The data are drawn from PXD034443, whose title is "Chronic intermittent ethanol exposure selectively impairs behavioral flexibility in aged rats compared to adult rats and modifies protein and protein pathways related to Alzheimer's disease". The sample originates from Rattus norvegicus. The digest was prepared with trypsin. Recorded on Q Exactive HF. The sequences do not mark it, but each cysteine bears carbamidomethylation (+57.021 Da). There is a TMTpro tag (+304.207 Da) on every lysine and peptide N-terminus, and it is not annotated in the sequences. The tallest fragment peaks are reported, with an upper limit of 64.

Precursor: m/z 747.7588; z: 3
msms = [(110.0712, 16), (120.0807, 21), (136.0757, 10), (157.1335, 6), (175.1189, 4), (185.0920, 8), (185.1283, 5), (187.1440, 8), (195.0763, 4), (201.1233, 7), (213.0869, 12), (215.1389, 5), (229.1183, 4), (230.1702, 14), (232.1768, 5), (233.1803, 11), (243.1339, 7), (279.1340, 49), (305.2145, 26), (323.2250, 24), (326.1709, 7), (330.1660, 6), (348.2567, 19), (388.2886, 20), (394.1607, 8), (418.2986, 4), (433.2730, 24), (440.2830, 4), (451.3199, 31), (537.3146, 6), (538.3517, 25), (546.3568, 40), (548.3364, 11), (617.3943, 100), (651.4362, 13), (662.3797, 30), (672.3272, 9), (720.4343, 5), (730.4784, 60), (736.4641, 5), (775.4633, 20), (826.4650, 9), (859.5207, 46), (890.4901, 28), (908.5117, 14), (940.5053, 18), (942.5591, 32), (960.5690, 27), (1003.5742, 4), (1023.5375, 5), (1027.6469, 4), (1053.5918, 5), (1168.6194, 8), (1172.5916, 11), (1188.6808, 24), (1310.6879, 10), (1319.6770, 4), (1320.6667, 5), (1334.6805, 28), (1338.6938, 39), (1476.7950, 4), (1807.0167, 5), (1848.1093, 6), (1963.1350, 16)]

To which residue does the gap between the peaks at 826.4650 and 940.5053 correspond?
The separation is 114.0403, consistent with asparagine (N) at residue mass 114.0429.

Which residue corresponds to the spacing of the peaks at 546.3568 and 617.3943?
The interval measures 71.0375 and matches alanine (A), residue mass 71.0371.

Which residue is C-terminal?
The residue is tyrosine (Y).

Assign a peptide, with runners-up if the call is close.
QLALETIDINKDPY
Match probability: 99%

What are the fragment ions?
617.3943 b3
730.4784 b4
279.1340 y2
859.5207 b5
546.3568 b2
942.5591 b6-H2O
662.3797 internal NKD
960.5690 b6
305.2145 whole tag
433.2730 b1
1188.6808 b8
775.4633 internal DINK
940.5053 y5
1963.1350 b12
213.0869 internal DP
548.3364 internal KD
136.0757 imm(Y)
826.4650 y4
185.0920 internal DP-CO
394.1607 y3
1168.6194 y7
187.1440 internal TI-CO
201.1233 internal ID-CO
243.1339 internal LE
330.1660 internal TID
157.1335 internal LA-CO
1848.1093 b11
215.1389 internal TI
185.1283 internal LA
1053.5918 y6
229.1183 internal ID

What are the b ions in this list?
b1, b2, b3, b4, b5, b6, b8, b11 and b12.

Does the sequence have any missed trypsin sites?
The count is 1, after K11.

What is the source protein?
Splicing factor 3A subunit 2 (Sf3a2, Q6AXT8), residues 32 to 45; the same sequence is also encoded elsewhere (other genes: 1).

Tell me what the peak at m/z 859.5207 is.
Peak at m/z 859.5207, assigned b5: the first 5 residues (QLALE), charge 1+.